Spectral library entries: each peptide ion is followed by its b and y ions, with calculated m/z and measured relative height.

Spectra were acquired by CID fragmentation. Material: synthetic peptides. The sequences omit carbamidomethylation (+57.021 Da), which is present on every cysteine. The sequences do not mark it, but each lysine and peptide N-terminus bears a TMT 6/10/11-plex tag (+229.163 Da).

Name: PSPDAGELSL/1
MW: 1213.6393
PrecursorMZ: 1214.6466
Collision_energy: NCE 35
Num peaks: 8
414.26 13 b2
626.33 100 b4
697.37 16 b5
754.39 14 b6
801.40 10 y8
883.44 78 b7
996.52 53 b8
1083.55 36 b9

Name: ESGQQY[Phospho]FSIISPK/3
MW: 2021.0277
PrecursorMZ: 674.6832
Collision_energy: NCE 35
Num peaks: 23
237.17 1 y2++
337.23 1 y4++
359.21 3 b1
376.28 31 y1
393.77 2 y5++
437.28 1 y6++
446.24 2 b2
473.33 100 y2
503.27 2 b3
510.82 1 y7++
560.36 66 y3
631.32 13 b4
632.33 7 y8++
759.38 5 b5
760.39 5 y10++
786.53 5 y5
788.90 5 y11++
832.42 1 y12++
873.56 3 y6
1002.41 6 b6
1149.48 3 b7
1236.51 4 b8
1349.60 2 b9

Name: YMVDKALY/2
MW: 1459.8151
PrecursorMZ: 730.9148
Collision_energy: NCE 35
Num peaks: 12
393.23 14 b1
524.27 14 b2
534.80 1 y7++
548.32 14 b5++
583.84 40 b6++
623.34 11 b3
640.38 100 b7++
723.46 43 y4
738.37 44 b4
838.49 11 y5
937.56 10 y6
1068.60 17 y7

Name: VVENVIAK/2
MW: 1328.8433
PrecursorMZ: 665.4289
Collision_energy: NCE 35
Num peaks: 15
329.24 65 b1
330.24 9 y4++
376.28 47 y1
428.31 40 b2
447.31 85 y2
557.35 70 b3
560.40 80 y3
659.47 25 y4
671.39 30 b4
770.46 68 b5
773.51 64 y5
883.55 61 b6
902.55 59 y6
954.58 29 b7
1001.62 100 y7

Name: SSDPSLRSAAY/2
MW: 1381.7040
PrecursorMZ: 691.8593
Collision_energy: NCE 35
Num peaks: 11
317.20 1 b1
404.23 2 b2
486.77 2 b7++
519.26 92 b3
530.29 1 b8++
565.80 2 b9++
601.32 5 b10++
703.35 1 b5
816.43 2 b6
864.46 100 y8
1066.52 1 y10

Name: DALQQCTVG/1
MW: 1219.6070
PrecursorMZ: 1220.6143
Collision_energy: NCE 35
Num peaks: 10
345.20 4 b1
416.23 11 b2
529.32 23 b3
657.38 41 b4
692.30 1 y6
785.44 43 b5
876.42 2 y8
945.47 39 b6
1046.51 69 b7
1145.58 100 b8

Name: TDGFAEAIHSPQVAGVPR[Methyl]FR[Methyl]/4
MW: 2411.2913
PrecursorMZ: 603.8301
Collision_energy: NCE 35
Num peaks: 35
302.19 1 y4++
385.56 1 y10+++
415.75 1 y7++
446.24 5 b2
460.26 26 y12+++
465.29 1 y8++
497.96 4 y13+++
503.27 3 b3
521.64 12 y14+++
529.32 4 y9++
564.65 3 y15+++
577.84 62 y10++
586.30 31 b9++
588.33 7 y16+++
621.36 53 y11++
629.82 22 b10++
650.33 16 b4
656.36 7 y18+++
689.89 100 y12++
693.04 2 b18+++
694.70 1 y19+++
721.37 11 b5
742.37 9 b12++
746.43 18 y13++
759.46 2 y6
781.95 10 y14++
791.91 3 b13++
830.50 2 y7
846.47 5 y15++
850.41 18 b6
855.94 8 b15++
881.99 2 y16++
905.47 2 b16++
921.45 31 b7
1034.54 28 b8

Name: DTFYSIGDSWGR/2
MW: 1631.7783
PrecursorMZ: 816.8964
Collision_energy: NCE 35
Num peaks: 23
345.20 23 b1
418.22 7 y3
439.21 2 y8++
446.24 10 b2
505.25 100 y4
593.31 20 b3
594.28 6 y10++
620.28 7 y5
644.80 2 y11++
677.30 29 y6
756.38 18 b4
790.38 30 y7
843.41 24 b5
877.42 18 y8
956.49 22 b6
1013.51 22 b7
1040.48 18 y9
1128.54 93 b8
1187.55 10 y10
1215.57 10 b9
1288.60 24 y11
1401.65 3 b10
1458.67 6 b11

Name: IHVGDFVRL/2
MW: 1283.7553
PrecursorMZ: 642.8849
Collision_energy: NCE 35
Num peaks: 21
288.20 2 y2
318.71 1 b4++
343.25 27 b1
376.22 13 b5++
387.27 2 y3
403.23 3 y7++
449.75 11 b6++
471.76 8 y8++
480.31 22 b2
499.29 8 b7++
534.34 100 y4
577.34 23 b8++
579.38 18 b3
636.40 1 b4
649.37 2 y5
706.39 24 y6
751.43 97 b5
805.46 18 y7
898.50 6 b6
942.52 53 y8
997.57 7 b7

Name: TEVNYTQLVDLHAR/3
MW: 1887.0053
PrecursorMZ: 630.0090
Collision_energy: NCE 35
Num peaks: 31
192.11 1 y3++
246.16 7 y2
248.65 5 y4++
306.17 4 y5++
331.22 1 b1
355.70 8 y6++
383.21 20 y3
412.24 10 y7++
460.26 93 b2
476.27 4 y8++
496.30 28 y4
526.80 10 y9++
559.33 18 b3
608.33 8 y10++
611.33 78 y5
665.35 2 y11++
673.37 73 b4
710.39 100 y6
714.88 1 y12++
821.94 18 b12++
823.48 63 y7
836.44 51 b5
857.45 16 b13++
937.48 17 b6
951.54 29 y8
1052.58 9 y9
1065.54 25 b7
1178.63 6 b8
1277.69 2 b9
1392.72 3 b10
1505.80 2 b11

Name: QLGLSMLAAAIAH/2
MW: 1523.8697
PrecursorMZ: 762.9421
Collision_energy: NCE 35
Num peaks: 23
227.11 15 y2
340.20 12 y3
358.23 15 b1
411.24 10 y4
471.31 13 b2
482.27 10 y5
528.33 8 b3
553.31 8 y6
584.33 2 y12++
641.42 38 b4
666.39 4 y7
728.45 23 b5
797.43 4 y8
859.49 67 b6
884.47 6 y9
972.57 38 b7
1043.61 44 b8
1054.57 10 y11
1114.65 48 b9
1167.66 10 y12
1185.69 92 b10
1298.77 87 b11
1369.81 100 b12